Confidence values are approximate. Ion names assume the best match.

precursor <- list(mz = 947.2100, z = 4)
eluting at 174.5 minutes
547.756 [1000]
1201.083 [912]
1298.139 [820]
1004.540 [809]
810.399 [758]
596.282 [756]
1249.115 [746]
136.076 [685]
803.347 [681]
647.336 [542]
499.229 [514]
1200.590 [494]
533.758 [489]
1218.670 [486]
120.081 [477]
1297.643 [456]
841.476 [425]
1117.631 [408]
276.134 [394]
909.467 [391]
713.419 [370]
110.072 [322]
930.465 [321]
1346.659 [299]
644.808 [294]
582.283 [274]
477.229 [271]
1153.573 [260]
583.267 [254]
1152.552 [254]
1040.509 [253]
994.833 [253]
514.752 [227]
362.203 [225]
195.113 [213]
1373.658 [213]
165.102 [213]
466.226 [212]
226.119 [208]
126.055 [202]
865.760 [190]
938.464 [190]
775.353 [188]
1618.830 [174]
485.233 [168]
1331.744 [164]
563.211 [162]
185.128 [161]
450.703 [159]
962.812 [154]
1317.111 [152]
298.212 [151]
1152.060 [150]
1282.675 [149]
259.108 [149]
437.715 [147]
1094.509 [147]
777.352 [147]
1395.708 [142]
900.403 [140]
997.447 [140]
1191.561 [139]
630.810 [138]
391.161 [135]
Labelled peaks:
m/z 362.203: y3 +QSK
m/z 477.229: y4 +D
m/z 647.336: y6 +GL
m/z 810.399: y7 +Y
m/z 909.467: y8 +V
m/z 1040.509: y9 +M
m/z 1152.060: y21^2+
m/z 1200.590: y22^2+ +P
m/z 1249.115: y23^2+ +P
m/z 1297.643: y24^2+ +P
m/z 994.833: y28^3+
m/z 803.347: b7
m/z 900.403: b8 +P
m/z 450.703: b8^2+
m/z 997.447: b9 +P
m/z 499.229: b9^2+
m/z 1094.509: b10 +P
m/z 547.756: b10^2+
m/z 1191.561: b11 +P
m/z 596.282: b11^2+
m/z 644.808: b12^2+ +P
m/z 775.353: a7
m/z 195.113: int. PP
m/z 226.119: int. PQ
m/z 110.072: immonium H
m/z 136.076: immonium Y
m/z 1152.552: y21^2+ isotope
m/z 1201.083: y22^2+ isotope
m/z 1298.139: y24^2+ isotope
Interpretation: YGPQYGHPPPPPPPPEYGPHADSPVLMVYGLDQSK at M+1, probability 0.90
Mods: none
Formula: C176H250N42O50S
Calculated monoisotopic mass: 3783.8032 Da
Intensity explained: 57%
Bonds covered: 14 of 34
Stretches of unproven order: Y1-H7, P15-L26, G30-L31, Q33-K35

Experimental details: Material from Homo sapiens was analysed. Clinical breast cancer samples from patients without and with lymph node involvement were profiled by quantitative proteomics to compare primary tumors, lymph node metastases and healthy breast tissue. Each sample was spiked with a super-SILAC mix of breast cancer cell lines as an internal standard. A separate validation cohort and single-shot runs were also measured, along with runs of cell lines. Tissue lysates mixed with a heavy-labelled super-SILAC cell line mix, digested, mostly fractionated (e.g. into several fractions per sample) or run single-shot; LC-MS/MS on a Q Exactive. Proteolytic enzyme: trypsin. Peptides were fragmented with HCD.